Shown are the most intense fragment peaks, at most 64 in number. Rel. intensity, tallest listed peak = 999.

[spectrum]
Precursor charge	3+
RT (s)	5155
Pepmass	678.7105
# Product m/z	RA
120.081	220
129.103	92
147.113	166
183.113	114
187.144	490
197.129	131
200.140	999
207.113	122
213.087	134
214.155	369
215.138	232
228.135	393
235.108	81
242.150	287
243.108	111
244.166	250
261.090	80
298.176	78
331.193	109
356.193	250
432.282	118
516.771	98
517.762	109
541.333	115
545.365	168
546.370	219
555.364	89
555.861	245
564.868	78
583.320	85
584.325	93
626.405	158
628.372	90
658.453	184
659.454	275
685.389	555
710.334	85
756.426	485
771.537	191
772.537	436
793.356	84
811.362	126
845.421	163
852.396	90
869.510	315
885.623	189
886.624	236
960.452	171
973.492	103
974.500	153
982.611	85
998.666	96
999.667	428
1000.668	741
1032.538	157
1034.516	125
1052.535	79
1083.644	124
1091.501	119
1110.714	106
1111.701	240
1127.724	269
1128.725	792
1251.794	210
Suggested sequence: QIPTPEDAVTILAGSPLSPK (almost certain)
PTMs: none; Elemental formula: C91H152N22O30; Calculated monoisotopic mass: 2033.1045 Da; Bonds covered: 10 of 19; Protein match: Nascent polypeptide-associated complex subunit alpha, muscle-specific form (Naca, P70670); Residues: 1160-1179; Species: Mus musculus; Residues the ladder does not order: Q1-I2, P3-V9, P16-S18
Ions assigned:
147.113 y1
244.166 y2
541.333 y5
628.372 y6
685.389 y7
756.426 y8
869.510 y9
1083.644 y11
242.150 b2
1052.535 b10
129.103 y1-18
1034.516 b10-18
214.155 a2
298.176 internal SPL
Probably mixed in: NLQNLLILTAIK (2+), giving b2 228.135, b3 356.193, y4 432.282, y5 545.365, b5 583.320, y6 658.453, y7 771.537, y9 998.666

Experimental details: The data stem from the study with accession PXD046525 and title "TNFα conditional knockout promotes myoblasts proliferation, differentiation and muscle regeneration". The sample was taken from Mus musculus. Recorded for this sample: material: primary myoblasts; genotype: floxed control (Tnf flox); time: 2 days differentiation; extract: nuclear protein fraction. Peptides were generated by digestion with trypsin. Spectra were acquired by HCD fragmentation; the instrument was Orbitrap Exploris 480.